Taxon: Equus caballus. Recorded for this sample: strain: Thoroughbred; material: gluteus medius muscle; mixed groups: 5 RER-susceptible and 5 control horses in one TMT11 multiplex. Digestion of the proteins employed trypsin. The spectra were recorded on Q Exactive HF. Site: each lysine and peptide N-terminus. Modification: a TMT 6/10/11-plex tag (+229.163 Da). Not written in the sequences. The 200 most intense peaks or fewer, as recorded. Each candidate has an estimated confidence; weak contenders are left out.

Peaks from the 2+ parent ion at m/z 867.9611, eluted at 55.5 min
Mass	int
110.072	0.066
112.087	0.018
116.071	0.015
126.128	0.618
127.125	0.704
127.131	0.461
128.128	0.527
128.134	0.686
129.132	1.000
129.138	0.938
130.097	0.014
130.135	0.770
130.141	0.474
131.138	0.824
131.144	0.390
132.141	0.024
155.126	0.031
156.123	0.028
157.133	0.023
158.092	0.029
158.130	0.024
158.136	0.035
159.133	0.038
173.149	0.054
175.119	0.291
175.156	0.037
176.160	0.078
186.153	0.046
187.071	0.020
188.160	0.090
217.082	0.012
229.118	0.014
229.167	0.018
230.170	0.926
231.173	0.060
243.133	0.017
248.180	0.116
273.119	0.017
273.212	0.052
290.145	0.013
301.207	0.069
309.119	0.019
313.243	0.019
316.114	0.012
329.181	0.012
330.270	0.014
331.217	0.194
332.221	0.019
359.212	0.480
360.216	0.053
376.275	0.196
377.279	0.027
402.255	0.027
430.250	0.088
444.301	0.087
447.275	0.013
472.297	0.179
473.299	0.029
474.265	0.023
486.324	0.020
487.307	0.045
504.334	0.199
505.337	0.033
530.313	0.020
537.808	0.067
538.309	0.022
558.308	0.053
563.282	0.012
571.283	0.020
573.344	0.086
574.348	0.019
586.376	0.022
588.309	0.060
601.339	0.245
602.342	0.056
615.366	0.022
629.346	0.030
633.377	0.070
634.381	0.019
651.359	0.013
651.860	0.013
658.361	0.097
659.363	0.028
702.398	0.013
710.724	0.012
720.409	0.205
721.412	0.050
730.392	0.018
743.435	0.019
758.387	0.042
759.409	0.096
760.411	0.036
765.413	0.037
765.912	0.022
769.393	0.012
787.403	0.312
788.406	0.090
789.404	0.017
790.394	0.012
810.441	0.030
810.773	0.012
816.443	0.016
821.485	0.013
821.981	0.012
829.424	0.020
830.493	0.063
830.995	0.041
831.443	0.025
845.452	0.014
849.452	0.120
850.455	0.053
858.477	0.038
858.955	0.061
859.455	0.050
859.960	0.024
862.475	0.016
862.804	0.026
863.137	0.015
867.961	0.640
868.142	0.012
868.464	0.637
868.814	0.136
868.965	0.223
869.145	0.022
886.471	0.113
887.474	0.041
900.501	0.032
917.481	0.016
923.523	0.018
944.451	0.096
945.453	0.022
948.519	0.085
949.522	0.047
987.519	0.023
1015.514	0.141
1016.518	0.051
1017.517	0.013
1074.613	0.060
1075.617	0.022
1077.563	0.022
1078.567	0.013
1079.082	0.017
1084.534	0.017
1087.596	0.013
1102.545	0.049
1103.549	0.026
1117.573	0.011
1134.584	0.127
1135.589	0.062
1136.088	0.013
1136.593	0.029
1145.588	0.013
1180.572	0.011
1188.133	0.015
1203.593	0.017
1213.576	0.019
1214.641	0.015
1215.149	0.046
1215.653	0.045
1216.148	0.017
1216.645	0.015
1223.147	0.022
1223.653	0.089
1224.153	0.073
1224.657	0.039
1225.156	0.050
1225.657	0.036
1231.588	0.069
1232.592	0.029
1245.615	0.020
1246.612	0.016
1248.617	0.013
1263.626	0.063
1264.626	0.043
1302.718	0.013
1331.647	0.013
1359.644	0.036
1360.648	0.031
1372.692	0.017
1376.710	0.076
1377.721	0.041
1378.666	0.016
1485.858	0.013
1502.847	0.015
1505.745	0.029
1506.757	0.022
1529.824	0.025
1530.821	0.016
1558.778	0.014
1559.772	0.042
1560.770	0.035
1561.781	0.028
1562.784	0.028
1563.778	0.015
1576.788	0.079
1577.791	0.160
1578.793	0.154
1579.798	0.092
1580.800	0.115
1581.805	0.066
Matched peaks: 376.275 [y1 +K] | 504.334 [y2 +Q] | 633.377 [y3 +E] | 720.409 [y4 +S] | 849.452 [y5 +E] | 948.519 [y6 +V] | 1077.563 [y7 +E] | 1134.584 [y8 +G] | 1263.626 [y9 +E] | 1376.710 [y10 +L] | 359.212 [b1 +E] | 472.297 [b2 +L] | 601.339 [b3 +E] | 658.361 [b4 +G] | 787.403 [b5 +E] | 886.471 [b6 +V] | 1015.514 [b7 +E] | 1102.545 [b8 +S] | 1231.588 [b9 +E] | 1359.644 [b10 +Q] | 486.324 [y2-18] | 487.307 [y2-17] | 615.366 [y3-18] | 702.398 [y4-18] | 831.443 [y5-18] | 1245.615 [y9-18] | 769.393 [b5-18] | 1084.534 [b8-18] | 1213.576 [b9-18] | 331.217 [a1] | 444.301 [a2] | 573.344 [a3] | 759.409 [a5] | 858.477 [a6] | 987.519 [a7] | 1203.593 [a9] | 1331.647 [a10] | 858.955 [precursor-18(2+)] | 867.961 [precursor(2+)] | 187.071 [int(EG)] | 217.082 [int(ES)] | 229.118 [int(EV)] | 243.133 [int(LE)] | 316.114 [int(EGE)] | 230.170 [whole tag] | 126.128 [tag reporter] | 127.125 [tag reporter] | 127.131 [tag reporter] | 128.128 [tag reporter] | 128.134 [tag reporter] | 129.132 [tag reporter] | 129.138 [tag reporter] | 130.135 [tag reporter] | 130.141 [tag reporter] | 131.138 [tag reporter] | 131.144 [tag reporter] | 132.141 [tag reporter iso1] | 231.173 [whole tag iso1] | 332.221 [a1 iso1] | 360.216 [b1 iso1] | 377.279 [y1 iso1] | 473.299 [b2 iso1] | 505.337 [y2 iso1] | 574.348 [a3 iso1] | 602.342 [b3 iso1] | 634.381 [y3 iso1] | 659.363 [b4 iso1] | 721.412 [y4 iso1] | 760.411 [a5 iso1] | 788.406 [b5 iso1] | 789.404 [b5 iso2] | 850.455 [y5 iso1] | 859.455 [precursor-18(2+) iso1] | 859.960 [precursor-18(2+) iso2] | 868.464 [precursor(2+) iso1] | 868.965 [precursor(2+) iso2] | 887.474 [b6 iso1] | 949.522 [y6 iso1] | 1016.518 [b7 iso1] | 1017.517 [b7 iso2] | 1078.567 [y7 iso1] | 1103.549 [b8 iso1] | 1135.589 [y8 iso1] | 1136.593 [y8 iso2] | 1232.592 [b9 iso1] | 1246.612 [y9-18 iso1] | 1264.626 [y9 iso1] | 1360.648 [b10 iso1] | 1377.721 [y10 iso1]
Peptide matches:
  ELEGEVESEQK - 0.99
Modifications: only the fixed ones | Error: -0.7 ppm | Matched intensity: 78% | Backbone bonds with an ion: 10 of 10 | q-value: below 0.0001 | Precursor neutral mass: 1733.908 Da | Stretches of unproven order: none